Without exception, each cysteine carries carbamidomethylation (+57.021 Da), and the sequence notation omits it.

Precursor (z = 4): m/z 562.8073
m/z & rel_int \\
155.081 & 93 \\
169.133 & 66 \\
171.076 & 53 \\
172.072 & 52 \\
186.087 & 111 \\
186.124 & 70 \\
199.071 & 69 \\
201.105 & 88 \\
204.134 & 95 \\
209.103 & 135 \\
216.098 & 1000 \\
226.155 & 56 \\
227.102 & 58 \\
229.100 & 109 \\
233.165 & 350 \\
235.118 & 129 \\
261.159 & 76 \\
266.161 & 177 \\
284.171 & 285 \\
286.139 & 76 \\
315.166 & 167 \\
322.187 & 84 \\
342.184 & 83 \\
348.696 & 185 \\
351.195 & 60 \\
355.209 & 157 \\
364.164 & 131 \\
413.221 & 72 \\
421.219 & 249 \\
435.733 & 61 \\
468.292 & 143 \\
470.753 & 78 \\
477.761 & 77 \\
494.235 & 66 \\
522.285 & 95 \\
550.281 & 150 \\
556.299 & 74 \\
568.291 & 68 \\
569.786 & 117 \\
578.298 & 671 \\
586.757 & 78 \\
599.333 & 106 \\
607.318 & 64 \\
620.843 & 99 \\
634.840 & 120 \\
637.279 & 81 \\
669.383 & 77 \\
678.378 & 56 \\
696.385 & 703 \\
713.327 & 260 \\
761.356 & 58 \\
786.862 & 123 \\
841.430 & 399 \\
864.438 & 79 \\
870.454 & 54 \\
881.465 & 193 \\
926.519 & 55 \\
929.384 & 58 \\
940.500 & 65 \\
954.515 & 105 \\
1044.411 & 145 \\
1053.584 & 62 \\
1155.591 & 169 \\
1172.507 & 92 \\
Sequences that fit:
#1 TNVPHIHAIGDIVGQPMLAHK, probability 99%
PTMs: none
Chemical formula: C100H162N30O27S
Theoretical neutral mass: 2247.1946 Da
Intensity explained: 62%
Cleavages seen: 11 of 20
Protein's organism: Aliivibrio salmonicida
Measured neutral mass: 2247.200 Da
Stretches of unproven order: T1-N2, P4-A8, I9-D11, G14-Q15, H20-K21
Labelled peaks: internal-GQ at 186.087; b2-NH3 at 199.071; internal-PM-CO at 201.105; internal-HA at 209.103; b2 at 216.098; internal-PM at 229.100; internal-PH at 235.118; y2-H2O at 266.161; y2 at 284.171; internal-IGD at 286.139; b3 at 315.166; internal-IHA at 322.187; internal-PML at 342.184; y6++ at 348.696; y3 at 355.209; internal-PMLA at 413.221; b8++ at 435.733; y4 at 468.292; internal-PMLAH at 550.281; internal-PHIHA at 556.299; b11-NH3++ at 569.786; b11++ at 578.298; y5 at 599.333; b12++ at 634.840; internal-PHIHAI at 669.383; y19+++ at 678.378; y6 at 696.385; y8-NH3 at 864.438; b8 at 870.454; y8 at 881.465; b11 at 1155.591

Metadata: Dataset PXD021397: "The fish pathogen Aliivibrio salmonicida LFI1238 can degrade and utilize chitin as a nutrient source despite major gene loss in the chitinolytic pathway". The specimen is from Aliivibrio salmonicida LFI1238. Sample details: strain: LFI1238; medium: minimal medium with 1% beta-chitin as sole carbon source; time: mid-exponential phase. The protease used was trypsin. Instrument: Q Exactive; fragmentation: HCD.